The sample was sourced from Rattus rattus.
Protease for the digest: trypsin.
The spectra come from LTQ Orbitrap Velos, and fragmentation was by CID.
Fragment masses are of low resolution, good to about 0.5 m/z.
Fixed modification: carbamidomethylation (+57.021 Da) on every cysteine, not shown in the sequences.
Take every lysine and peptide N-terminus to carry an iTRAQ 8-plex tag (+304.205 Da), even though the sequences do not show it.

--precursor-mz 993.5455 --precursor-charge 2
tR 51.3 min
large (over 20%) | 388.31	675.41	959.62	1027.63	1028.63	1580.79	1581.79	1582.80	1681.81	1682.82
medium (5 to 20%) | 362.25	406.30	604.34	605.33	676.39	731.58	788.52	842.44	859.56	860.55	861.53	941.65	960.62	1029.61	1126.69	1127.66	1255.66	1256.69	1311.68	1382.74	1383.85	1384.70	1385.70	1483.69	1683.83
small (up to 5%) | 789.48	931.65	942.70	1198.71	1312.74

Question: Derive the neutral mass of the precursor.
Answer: The expression (m/z − 1.00728) × 2 evaluates to 1985.076 Da.

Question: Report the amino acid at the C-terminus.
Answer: The residue is arginine (R).

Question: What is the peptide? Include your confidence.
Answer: TPVEEVPAAIAPFQGR [almost certain, 99%]

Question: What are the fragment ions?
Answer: b1 (406.30); y5 (604.34); y5 M+1 (605.33); y6 (675.41); y6 M+1 (676.39); b4 (731.58); y7 (788.52); y7 M+1 (789.48); y8 (859.56); b5 (860.55); b5 M+1 (861.53); a6 (931.65); b6-H2O (941.65); b6-H2O M+1 (942.70); b6 (959.62); b6 M+1 (960.62); y10 (1027.63); y10 M+1 (1028.63); y11 (1126.69); b8 (1127.66); b9 (1198.71); y12 (1255.66); y12 M+1 (1256.69); b10 (1311.68); b10 M+1 (1312.74); b11 (1382.74); b11 M+1 (1383.85); y13 (1384.70); y13 M+1 (1385.70); y14 (1483.69); y15 (1580.79); y15 M+1 (1581.79)

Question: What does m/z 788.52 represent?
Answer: The peak at m/z 788.52 is y7: the last 7 residues (IAPFQGR), charge 1+.